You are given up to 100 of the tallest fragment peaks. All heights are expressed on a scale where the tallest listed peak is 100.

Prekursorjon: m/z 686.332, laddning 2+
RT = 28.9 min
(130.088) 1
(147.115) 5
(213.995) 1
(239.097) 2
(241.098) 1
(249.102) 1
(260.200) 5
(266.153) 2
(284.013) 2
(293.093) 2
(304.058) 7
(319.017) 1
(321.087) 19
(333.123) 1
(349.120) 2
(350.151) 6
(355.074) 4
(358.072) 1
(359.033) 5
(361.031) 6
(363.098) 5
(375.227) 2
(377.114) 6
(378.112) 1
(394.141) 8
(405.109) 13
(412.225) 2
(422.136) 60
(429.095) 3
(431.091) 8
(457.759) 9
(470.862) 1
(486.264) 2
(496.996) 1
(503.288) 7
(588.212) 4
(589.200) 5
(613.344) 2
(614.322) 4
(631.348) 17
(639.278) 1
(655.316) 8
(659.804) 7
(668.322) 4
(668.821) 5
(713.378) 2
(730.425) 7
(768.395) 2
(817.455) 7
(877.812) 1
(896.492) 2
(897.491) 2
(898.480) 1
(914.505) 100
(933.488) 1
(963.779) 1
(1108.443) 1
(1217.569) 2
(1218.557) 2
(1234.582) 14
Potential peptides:
1. [Acetyl]-WNDPSVQQDIK: 0.99
Monoisotopic mass: 1370.6466 Da | Intensity explained: 43% | Protein match: Endoplasmic reticulum chaperone BiP (HSPA5, P11021) | Protein positions: 103-113 | Order taken from the database: W1-D3, S5-V6
Assigned peaks: 914.505 y8; 631.348 y5; 457.759 y8++; 655.316 internal PSVQQD; 817.455 y7; 503.288 y4; 147.115 y1; 260.200 y2; 614.322 y5-NH3; 486.264 y4-NH3; 412.225 internal PSVQ; 613.344 y5-H2O; 897.491 y8-H2O isotope; 896.492 y8-H2O; 375.227 y3; 130.088 y1-NH3

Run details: Taxon: Homo sapiens. Peptide fragmentation: HCD.